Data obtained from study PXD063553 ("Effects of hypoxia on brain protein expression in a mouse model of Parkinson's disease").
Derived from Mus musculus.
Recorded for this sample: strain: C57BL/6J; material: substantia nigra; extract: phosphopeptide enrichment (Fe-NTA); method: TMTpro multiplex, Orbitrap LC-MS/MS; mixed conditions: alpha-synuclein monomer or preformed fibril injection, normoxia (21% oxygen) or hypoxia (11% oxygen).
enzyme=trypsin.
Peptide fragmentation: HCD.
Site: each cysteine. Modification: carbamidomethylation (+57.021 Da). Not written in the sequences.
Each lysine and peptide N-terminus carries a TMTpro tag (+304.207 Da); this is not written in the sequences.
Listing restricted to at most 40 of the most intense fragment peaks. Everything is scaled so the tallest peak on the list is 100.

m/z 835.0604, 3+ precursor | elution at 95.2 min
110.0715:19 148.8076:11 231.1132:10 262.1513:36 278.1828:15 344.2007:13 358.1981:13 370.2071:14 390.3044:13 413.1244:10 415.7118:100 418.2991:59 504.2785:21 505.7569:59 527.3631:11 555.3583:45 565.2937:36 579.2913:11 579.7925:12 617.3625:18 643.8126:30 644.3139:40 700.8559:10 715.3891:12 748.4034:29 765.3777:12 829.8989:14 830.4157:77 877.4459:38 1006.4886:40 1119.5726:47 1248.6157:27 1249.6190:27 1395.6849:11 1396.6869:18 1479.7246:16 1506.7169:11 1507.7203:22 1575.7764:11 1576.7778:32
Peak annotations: y2 +SR = 262.1513 | y4 +LE = 504.2785 | y5 +I = 617.3625 | y6 +M = 748.4034 | y7 +E = 877.4459 | y8 +E = 1006.4886 | y9 +L = 1119.5726 | y10 +E = 1248.6157 | y11 +F = 1395.6849 | b1 +L = 418.2991 | b2 +H = 555.3583 | b2^2+ = 278.1828 | b3 +C = 715.3891 | b3^2+ = 358.1981 | b4 +D = 830.4157 | b4^2+ = 415.7118 | y13-H3PO4 = 1575.7764 | b6-H3PO4^2+ = 505.7569 | b7-H3PO4^2+ = 579.2913 | b8-H3PO4^2+ = 643.8126 | a1 = 390.3044 | a2 = 527.3631 | int. HCD = 413.1244 | Imm-H = 110.0715 | b7-H3PO4^2+ isotope = 579.7925 | b8-H3PO4^2+ isotope = 644.3139 | y10 isotope = 1249.6190 | y11 isotope = 1396.6869
Best candidate: LHCDPT(ph)FELEEMILESR
ID confidence: confident
Monoisotopic mass: 2502.1497 Da | Precursor mass error: +3.9 ppm | Matched intensity: 81% | Bonds covered: 13 of 16 | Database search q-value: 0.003 | Protein match: Serine/threonine-protein kinase 32C (Stk32c, Q8QZV4) | Position in protein: 378-394 | Taxon: Mus musculus | Measured neutral mass: 2502.159 Da | Order not fixed by the main ion series: P5-T6, L14-E15, S16-R17